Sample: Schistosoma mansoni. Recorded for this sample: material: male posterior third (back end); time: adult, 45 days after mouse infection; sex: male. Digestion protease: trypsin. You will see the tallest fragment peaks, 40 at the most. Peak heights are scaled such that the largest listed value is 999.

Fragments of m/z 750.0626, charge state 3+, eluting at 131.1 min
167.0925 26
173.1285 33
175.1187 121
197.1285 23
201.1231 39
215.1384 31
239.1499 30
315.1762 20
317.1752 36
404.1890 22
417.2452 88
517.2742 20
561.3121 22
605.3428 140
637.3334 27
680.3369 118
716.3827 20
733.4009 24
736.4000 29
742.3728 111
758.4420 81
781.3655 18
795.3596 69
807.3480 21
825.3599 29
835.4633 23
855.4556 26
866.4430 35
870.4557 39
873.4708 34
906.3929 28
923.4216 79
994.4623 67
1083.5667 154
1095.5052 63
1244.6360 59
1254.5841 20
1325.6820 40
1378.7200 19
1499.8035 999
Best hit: SLLEH(cam)VVSLDIDHQPAYVR
P(correct): 30%
Close rivals: (cam)-SLLEHVVSLDIDHQPAYVR (5%)
The fragments leave the site open.
Precursor neutral mass: 2247.166 Da
Fragment annotation for the first candidate: 173.1285 -> a2; 175.1187 -> y1; 201.1231 -> b2; 605.3428 -> y5; 637.3334 -> b5; 716.3827 -> y6-NH3; 733.4009 -> y6; 736.4000 -> b6; 835.4633 -> b7; 870.4557 -> y7; 1378.7200 -> b12